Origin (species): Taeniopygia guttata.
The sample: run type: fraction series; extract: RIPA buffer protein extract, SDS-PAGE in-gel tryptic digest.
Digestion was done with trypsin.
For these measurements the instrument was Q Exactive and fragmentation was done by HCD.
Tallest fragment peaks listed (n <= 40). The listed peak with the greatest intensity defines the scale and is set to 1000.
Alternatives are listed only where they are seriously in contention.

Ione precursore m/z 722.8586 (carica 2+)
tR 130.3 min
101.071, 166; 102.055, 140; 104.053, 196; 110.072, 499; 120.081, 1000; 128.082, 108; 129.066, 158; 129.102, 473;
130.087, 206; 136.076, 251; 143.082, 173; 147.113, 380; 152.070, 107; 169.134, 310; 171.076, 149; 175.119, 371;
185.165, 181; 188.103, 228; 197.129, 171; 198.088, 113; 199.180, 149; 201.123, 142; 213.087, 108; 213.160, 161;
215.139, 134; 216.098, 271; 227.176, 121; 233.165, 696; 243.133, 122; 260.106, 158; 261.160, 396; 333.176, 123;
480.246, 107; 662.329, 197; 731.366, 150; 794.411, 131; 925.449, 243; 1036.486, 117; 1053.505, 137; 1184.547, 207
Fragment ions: {"147.113": "y1", "794.411": "y6", "925.449": "y7", "1053.505": "y8", "1184.547": "y9", "261.160": "b2", "129.102": "y1-H2O", "130.087": "y1-NH3", "1036.486": "y8-NH3", "233.165": "a2", "260.106": "internal MQ", "101.071": "imm. Q", "102.055": "imm. E", "104.053": "imm. M", "120.081": "imm. F", "136.076": "imm. Y"}
Leading candidate: LFMQMNEQYLK
ID confidence: fairly confident
Formula: C65H101N15O18S2 | Theoretical neutral mass: 1443.6890 Da | Precursor mass error: +9.4 ppm | Explained intensity: 53% | Bond coverage: 5 of 10 | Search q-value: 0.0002 | Protein match: Carboxypeptidase (CTSA, H0Z6V7) | Position in protein: 365-375